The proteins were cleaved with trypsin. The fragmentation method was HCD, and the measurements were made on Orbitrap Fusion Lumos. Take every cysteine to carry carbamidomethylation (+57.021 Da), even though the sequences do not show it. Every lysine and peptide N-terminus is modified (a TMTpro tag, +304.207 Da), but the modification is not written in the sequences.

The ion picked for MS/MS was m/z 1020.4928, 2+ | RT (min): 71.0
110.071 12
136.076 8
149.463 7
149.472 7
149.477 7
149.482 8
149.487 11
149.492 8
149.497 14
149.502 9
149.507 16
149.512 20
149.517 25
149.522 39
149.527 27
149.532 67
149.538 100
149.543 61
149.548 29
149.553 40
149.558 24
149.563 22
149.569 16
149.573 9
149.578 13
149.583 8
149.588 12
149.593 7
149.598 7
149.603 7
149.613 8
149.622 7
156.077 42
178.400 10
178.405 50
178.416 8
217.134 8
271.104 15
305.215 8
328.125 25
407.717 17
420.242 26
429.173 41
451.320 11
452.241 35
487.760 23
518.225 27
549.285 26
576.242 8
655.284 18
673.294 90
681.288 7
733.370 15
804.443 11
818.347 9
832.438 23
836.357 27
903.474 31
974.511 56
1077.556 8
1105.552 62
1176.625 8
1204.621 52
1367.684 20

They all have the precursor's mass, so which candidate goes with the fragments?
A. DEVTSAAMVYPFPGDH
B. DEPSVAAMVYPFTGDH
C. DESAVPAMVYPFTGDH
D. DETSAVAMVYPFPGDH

Candidate B. Per candidate, the matched b and y ions number 5 for A, 16 for B, 14 for C and 5 for D.

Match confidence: secure
Peak assignments:
ion	m/z
y6	673.294
b8	1105.552
b7	974.511
b9	1204.621
y1	156.077
y4	429.173
b6	903.474
int. PFTGD	518.225
y7	836.357
b2	549.285
b1	420.242
y3	328.125
b5	832.438
b10	1367.684
y6-H2O	655.284
y2	271.104
b4	733.370
immonium H	110.071
a5	804.443
y7-H2O	818.347
y5	576.242
a8	1077.556
a9	1176.625
immonium Y	136.076
intact tag	305.215